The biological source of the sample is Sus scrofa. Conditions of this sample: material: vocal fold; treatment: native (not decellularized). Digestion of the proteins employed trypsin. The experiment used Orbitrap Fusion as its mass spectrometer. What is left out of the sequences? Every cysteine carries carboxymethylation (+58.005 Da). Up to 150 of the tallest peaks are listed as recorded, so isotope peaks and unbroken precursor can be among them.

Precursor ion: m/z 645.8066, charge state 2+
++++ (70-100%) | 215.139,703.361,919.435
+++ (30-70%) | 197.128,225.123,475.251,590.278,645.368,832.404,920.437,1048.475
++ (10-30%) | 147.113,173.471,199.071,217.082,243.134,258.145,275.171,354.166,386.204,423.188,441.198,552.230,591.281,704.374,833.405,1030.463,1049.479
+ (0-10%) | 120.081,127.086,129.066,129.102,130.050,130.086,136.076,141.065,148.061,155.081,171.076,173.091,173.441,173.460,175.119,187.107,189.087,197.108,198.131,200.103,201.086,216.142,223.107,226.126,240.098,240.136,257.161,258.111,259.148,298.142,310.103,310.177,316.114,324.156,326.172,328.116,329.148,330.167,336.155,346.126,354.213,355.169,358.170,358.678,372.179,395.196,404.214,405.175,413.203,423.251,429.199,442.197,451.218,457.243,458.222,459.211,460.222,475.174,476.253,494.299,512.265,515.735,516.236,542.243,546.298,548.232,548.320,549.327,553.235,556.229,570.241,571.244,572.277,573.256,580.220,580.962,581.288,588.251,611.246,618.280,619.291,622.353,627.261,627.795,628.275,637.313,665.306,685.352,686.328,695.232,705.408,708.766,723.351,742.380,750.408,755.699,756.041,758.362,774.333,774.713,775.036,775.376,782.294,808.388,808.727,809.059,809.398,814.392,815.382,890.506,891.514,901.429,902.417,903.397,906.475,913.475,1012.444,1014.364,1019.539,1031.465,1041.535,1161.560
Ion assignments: y1 +K at 147.113, y2 +Q at 275.171, y3 +E at 404.214, y4 +A at 475.251, y5 +D at 590.278, y6 +L at 703.361, y7 +E at 832.404, y8 +S at 919.435, y8++ at 460.222, y9 +E at 1048.475, y10 +L at 1161.560, y10++ at 581.288, b2 +EL at 243.134, b3 +E at 372.179, b4 +S at 459.211, b5 +E at 588.251, y1-H2O at 129.102, y1-NH3 at 130.086, y2-H2O at 257.161, y2-NH3 at 258.145, y3-H2O at 386.204, y4-H2O at 457.243, y4-NH3 at 458.222, y5-NH3 at 573.256, y6-H2O at 685.352, y7-H2O at 814.392, y7-NH3 at 815.382, y8-H2O at 901.429, y8-NH3 at 902.417, y8-H2O++ at 451.218, y9-H2O at 1030.463, y9-H2O++ at 515.735, b2-H2O at 225.123, b3-H2O at 354.166, b4-H2O at 441.198, b5-H2O at 570.241, a2 at 215.139, int AE-CO at 173.091, int ES-CO at 189.087, int ES-H2O at 199.071, int AE at 201.086, int ES at 217.082, int EQ-H2O at 240.098, int EQ at 258.111, int DAE at 316.114, int ESE-H2O at 328.116, int AEQ at 329.148, int LES at 330.167, int ESE at 346.126, int ELDA at 429.199, a2 13C at 216.142, b2-H2O 13C at 226.126, y2-NH3 13C at 259.148, b3-H2O 13C at 355.169, y4 13C at 476.253, y9-H2O++ 13C at 516.236, b5-H2O 13C at 571.244, y5 13C at 591.281, y7 13C at 833.405, y8 13C at 920.437, y9-H2O 13C at 1031.465, y9 13C at 1049.479
Suggested sequence: ELESELDAEQK
P(correct): 0.99
Molecular formula: C53H87N13O24; Theoretical neutral mass: 1289.5987 Da; Explained intensity: 69%; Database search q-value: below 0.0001